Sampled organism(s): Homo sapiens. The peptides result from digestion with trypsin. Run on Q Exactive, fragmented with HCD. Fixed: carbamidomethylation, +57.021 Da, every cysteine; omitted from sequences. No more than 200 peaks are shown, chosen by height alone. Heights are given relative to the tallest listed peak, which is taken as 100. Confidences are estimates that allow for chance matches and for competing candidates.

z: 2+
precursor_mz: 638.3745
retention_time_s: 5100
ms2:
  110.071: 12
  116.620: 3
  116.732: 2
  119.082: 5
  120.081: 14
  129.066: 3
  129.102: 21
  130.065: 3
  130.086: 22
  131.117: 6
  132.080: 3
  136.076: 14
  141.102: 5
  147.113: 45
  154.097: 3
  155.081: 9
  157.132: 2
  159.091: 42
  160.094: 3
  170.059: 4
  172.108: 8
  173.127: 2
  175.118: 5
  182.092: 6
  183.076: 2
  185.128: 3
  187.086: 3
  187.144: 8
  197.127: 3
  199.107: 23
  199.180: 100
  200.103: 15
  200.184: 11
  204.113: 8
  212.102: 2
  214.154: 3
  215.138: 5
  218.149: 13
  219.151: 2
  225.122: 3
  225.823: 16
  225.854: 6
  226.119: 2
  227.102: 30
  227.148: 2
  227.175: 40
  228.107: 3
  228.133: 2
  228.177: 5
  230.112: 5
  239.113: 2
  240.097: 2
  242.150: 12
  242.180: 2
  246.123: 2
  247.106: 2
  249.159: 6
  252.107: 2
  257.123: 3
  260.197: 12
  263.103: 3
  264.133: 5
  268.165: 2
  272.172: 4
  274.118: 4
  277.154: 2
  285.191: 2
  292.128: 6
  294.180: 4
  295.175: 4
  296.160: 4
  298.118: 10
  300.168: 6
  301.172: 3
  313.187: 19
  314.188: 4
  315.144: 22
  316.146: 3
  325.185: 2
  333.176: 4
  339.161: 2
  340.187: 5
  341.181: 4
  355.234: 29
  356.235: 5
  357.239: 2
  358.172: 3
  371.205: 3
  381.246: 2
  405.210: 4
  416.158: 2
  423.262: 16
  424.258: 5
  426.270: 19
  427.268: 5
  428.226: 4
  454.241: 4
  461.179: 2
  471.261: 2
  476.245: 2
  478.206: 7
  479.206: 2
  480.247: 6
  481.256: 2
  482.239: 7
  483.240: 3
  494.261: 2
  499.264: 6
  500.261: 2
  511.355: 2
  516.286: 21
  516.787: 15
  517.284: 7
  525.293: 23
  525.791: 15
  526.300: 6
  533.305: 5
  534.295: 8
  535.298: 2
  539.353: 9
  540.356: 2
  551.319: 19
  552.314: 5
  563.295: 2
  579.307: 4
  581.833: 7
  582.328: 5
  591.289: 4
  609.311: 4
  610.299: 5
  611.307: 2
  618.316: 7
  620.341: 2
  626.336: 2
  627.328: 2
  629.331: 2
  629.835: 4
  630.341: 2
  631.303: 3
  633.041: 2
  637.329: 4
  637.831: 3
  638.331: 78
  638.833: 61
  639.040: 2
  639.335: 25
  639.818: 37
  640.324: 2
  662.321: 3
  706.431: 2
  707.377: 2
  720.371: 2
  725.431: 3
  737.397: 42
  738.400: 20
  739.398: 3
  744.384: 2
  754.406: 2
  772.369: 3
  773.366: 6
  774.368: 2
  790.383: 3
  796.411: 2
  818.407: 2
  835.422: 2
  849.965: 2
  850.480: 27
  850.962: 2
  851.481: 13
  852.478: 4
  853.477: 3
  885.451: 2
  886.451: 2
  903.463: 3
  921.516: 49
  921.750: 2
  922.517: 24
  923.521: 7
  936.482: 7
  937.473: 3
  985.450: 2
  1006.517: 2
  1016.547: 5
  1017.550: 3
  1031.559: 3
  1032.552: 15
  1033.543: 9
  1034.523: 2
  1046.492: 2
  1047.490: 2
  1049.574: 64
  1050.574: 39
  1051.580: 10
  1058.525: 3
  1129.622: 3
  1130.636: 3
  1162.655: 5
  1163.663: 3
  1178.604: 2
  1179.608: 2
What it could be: {"IIQALWQYIK": "very strong"}
Theoretical neutral mass: 1274.7387 Da
Mass error: -3.3 ppm
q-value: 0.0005
Precursor neutral mass: 1274.734 Da
Cleavage: one end was not made by the enzyme
Order taken from the database: none
Interpreted peaks: y1 = 147.113, y2 = 260.197, y3 = 423.262, y4 = 551.319, y5 = 737.397, y6 = 850.480, y7 = 921.516, y8 = 1049.574, y8++ = 525.293, y9 = 1162.655, y9++ = 581.833, b2 = 227.175, b3 = 355.234, b4 = 426.270, b5 = 539.353, b6 = 725.431, b8 = 1016.547, y1-H2O = 129.102, y1-NH3 = 130.086, y4-H2O = 533.305, y4-NH3 = 534.295, y5-NH3 = 720.371, y8-NH3 = 1032.552, a2 = 199.180, internal AL-CO = 157.132, internal QA-CO = 172.108, internal AL = 185.128, internal QA = 200.103, internal IQ-CO = 214.154, internal IQ = 242.150, internal YI-CO = 249.159, internal QY-CO = 264.133, internal YI = 277.154, internal QY = 292.128, internal LW = 300.168, internal IQA = 313.187, internal WQ = 315.144, internal ALW = 371.205, internal QYI = 405.210, internal LWQ = 428.226, internal WQY = 478.206, internal QALW = 499.264, internal LWQY = 591.289, Y immonium = 136.076, W immonium = 159.091, W immonium M+1 = 160.094, a2 M+1 = 200.184, b2 M+1 = 228.177, internal LW M+1 = 301.172, internal IQA M+1 = 314.188, internal WQ M+1 = 316.146, b3 M+1 = 356.235, b3 M+2 = 357.239, internal WQY M+1 = 479.206, y8++ M+1 = 525.791, y4-NH3 M+1 = 535.298, b5 M+1 = 540.356, y5 M+1 = 738.400, y5 M+2 = 739.398, y6 M+1 = 851.481, y6 M+2 = 852.478, y6 M+3 = 853.477, y7 M+1 = 922.517, y7 M+2 = 923.521, b8 M+1 = 1017.550, y8 M+1 = 1050.574, y8 M+2 = 1051.580, y9 M+1 = 1163.663